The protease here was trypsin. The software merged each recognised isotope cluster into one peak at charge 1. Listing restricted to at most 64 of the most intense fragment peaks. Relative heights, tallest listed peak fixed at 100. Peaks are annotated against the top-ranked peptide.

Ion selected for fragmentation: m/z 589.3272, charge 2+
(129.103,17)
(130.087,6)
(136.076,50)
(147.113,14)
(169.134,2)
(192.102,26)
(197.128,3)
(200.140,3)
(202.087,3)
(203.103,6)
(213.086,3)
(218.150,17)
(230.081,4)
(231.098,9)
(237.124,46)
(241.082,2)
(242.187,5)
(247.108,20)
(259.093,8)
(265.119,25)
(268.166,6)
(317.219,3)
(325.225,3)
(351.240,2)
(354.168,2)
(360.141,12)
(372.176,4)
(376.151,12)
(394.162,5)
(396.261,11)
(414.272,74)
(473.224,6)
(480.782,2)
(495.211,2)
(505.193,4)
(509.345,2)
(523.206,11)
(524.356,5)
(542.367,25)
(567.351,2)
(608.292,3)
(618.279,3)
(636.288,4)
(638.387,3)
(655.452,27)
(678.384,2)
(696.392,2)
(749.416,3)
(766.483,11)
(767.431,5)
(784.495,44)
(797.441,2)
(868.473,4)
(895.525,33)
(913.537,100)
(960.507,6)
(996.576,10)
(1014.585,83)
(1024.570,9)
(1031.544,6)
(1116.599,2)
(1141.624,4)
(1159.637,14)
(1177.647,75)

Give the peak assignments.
{"147.113": "y1", "218.150": "y2", "317.219": "y3", "414.272": "y4", "542.367": "y5", "655.452": "y6", "784.495": "y7", "913.537": "y8", "1014.585": "y9", "265.119": "b2", "394.162": "b3", "523.206": "b4", "636.288": "b5", "960.507": "b8", "1031.544": "b9", "129.103": "y1-H2O", "130.087": "y1-NH3", "200.140": "y2-H2O", "396.261": "y4-H2O", "766.483": "y7-H2O", "895.525": "y8-H2O", "996.576": "y9-H2O", "247.108": "b2-H2O", "376.151": "b3-H2O", "505.193": "b4-H2O", "618.279": "b5-H2O", "237.124": "a2", "495.211": "a4", "608.292": "a5", "1177.647": "precursor", "169.134": "internal PV-CO", "197.128": "internal PV", "203.103": "internal TE-CO", "213.086": "internal TE-H2O", "231.098": "internal TE", "241.082": "internal EE-H2O", "242.187": "internal LK", "259.093": "internal EE", "268.166": "internal PVA", "325.225": "internal KPV", "354.168": "internal EEL-H2O", "360.141": "internal TEE", "372.176": "internal EEL", "473.224": "internal TEEL", "136.076": "Imm-Y"}

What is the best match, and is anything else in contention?
YTEELKPVAK - 99%

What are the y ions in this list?
y1, y2, y3, y4, y5, y6, y7, y8 and y9.

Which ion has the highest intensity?
m/z 913.537 is labelled y8, which refers to the last 8 residues (EELKPVAK), charge 1+.

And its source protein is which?
Protein disulfide-isomerase (SFRICE_018487, A0A2H1VU96, Spodoptera frugiperda), residues 269 to 278 (not unique: other genes encoding it, 2).

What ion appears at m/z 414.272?
Assignment for m/z 414.272: y4, i.e. the last 4 residues (PVAK), charge 1+.